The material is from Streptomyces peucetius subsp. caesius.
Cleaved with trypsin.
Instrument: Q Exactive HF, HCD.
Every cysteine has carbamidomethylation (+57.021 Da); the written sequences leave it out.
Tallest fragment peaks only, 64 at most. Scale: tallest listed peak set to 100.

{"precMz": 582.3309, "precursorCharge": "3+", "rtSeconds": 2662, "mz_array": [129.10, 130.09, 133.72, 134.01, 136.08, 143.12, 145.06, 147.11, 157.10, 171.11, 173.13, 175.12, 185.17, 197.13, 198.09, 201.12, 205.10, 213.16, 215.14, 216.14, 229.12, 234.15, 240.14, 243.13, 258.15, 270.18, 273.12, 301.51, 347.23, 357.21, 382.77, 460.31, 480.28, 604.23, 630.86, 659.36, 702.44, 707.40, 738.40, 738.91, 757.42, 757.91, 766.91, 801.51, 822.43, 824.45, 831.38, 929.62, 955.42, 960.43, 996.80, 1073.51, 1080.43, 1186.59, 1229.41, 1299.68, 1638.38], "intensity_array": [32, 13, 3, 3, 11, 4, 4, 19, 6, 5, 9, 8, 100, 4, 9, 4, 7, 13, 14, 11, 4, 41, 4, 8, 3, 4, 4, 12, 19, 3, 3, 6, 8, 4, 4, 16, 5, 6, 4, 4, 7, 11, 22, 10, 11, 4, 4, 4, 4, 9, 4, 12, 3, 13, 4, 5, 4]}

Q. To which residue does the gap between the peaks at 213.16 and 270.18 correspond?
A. The two peaks differ by 57.02; this matches glycine (G), residue mass 57.02.

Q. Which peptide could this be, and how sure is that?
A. {"VIGSAGSDEKVELLLSK": "99%"}

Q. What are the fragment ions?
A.
147.11	y1 +K
234.15	y2 +S
347.23	y3 +L
460.31	y4 +L
702.44	y6 +EL
801.51	y7 +V
929.62	y8 +K
630.86	y11(2+) +SDE
659.36	y12(2+) +G
738.40	y14(2+) +SA
766.91	y15(2+) +G
213.16	b2 +VI
270.18	b3 +G
357.21	b4 +S
129.10	y1-H2O
130.09	y1-NH3
216.14	y2-H2O
757.91	y15-H2O(2+)
185.17	a2
143.12	IG-CO internal
145.06	GS internal
171.11	IG internal
173.13	LS-CO internal
201.12	LS internal
215.14	EL-CO internal
229.12	VE internal
243.13	EL internal
738.91	y14(2+) isotope

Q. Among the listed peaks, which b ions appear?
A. b2, b3 and b4.

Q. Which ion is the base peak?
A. The m/z 185.17 peak is a2, meaning the first 2 residues (VI), charge 1+, minus CO.